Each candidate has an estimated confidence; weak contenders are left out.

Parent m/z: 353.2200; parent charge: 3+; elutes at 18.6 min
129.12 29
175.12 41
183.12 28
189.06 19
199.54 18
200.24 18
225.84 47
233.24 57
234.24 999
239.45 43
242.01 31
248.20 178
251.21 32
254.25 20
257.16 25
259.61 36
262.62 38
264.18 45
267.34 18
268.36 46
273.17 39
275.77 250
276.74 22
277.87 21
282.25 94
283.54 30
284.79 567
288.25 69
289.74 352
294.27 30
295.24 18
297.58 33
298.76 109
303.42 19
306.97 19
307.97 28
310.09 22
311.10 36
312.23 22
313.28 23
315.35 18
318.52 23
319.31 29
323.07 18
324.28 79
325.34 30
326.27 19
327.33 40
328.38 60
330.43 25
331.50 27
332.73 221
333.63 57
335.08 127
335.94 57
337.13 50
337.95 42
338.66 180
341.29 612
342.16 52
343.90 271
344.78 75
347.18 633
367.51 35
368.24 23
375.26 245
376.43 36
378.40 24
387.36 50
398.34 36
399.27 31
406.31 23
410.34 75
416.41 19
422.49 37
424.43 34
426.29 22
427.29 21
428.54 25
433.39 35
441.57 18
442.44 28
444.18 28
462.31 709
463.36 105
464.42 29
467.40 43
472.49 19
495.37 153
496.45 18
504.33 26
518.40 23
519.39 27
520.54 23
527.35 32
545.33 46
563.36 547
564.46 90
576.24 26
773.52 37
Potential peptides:
  RKPITSSLR (near certain)
Formula: C45H84N16O13
Calculated mass: 1056.6404 Da
Neutral mass: 1056.638 Da
Order taken from the database: R1-K2
Interpreted peaks: 129.12 = a1 | 175.12 = y1 | 248.20 = b4++ | 282.25 = y5++ | 288.25 = y2 | 289.74 = b5-H2O++ | 298.76 = b5++ | 338.66 = y6++ | 347.18 = p-H2O+++ | 375.26 = y3 | 376.43 = y3 13C | 462.31 = y4 | 463.36 = y4 13C | 495.37 = b4 | 496.45 = b4 13C | 563.36 = y5 | 564.46 = y5 13C | 773.52 = y7

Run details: Species of origin: Staphylococcus aureus subsp. aureus str. Newman. Proteins were subjected to digestion with trypsin. Dissociation method: CID. Fragment masses are of low resolution, good to about 0.5 m/z.